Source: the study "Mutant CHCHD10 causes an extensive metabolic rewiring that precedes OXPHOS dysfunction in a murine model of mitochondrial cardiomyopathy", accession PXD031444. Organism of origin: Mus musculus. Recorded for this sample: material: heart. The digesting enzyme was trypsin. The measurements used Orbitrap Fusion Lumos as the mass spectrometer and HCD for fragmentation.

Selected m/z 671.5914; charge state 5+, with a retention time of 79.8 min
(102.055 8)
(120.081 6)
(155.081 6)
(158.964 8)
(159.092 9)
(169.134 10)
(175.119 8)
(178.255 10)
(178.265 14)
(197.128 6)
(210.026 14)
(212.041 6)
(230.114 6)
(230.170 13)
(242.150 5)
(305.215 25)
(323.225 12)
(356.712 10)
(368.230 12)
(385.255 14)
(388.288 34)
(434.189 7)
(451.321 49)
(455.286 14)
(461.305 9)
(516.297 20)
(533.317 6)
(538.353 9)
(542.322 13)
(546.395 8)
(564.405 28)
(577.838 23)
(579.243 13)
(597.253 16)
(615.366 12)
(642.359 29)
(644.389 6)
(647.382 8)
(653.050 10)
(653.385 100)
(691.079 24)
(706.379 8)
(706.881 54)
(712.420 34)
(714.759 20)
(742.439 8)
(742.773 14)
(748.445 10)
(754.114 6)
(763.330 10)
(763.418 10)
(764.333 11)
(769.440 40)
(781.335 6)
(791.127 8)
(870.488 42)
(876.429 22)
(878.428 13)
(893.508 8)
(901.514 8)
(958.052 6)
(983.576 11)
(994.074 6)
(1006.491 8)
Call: (tmtpro)-K(tmtpro)GDSSAEELK(tmtpro)LATQLTGPVMPIR
ID confidence: confident
Mods: a TMTpro tag on the N-terminus, a TMTpro tag on K1 and a TMTpro tag on K10; Molecular formula: C129[13C]21H256N32[15N]6O44S; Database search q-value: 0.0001; Protein: Large ribosomal subunit protein eL13 (Rpl13, P47963)
Annotation: y1+ = 175.119 | y3+ = 385.255 | y4+ = 516.297 | y5+ = 615.366 | y6+ = 712.420 | y6++ = 356.712 | y7+ = 769.440 | y8+ = 870.488 | y9+ = 983.576 | b3++ = 455.286 | b5++ = 542.322 | b6++ = 577.838 | b7++ = 642.359 | b8++ = 706.881 | b9++ = 763.418 | b10+++ = 653.385 | b11+++ = 691.079 | b12+++ = 714.759 | b13+++ = 748.445 | b14+++ = 791.127 | y3-NH3+ = 368.230 | b5-H2O++ = 533.317 | int GP = 155.081 | int PV-CO = 169.134 | int PV = 197.128 | int TQ = 230.114 | int QL = 242.150 | int LK(tmtpro) = 546.395 | Imm-E = 102.055 | tag ion = 305.215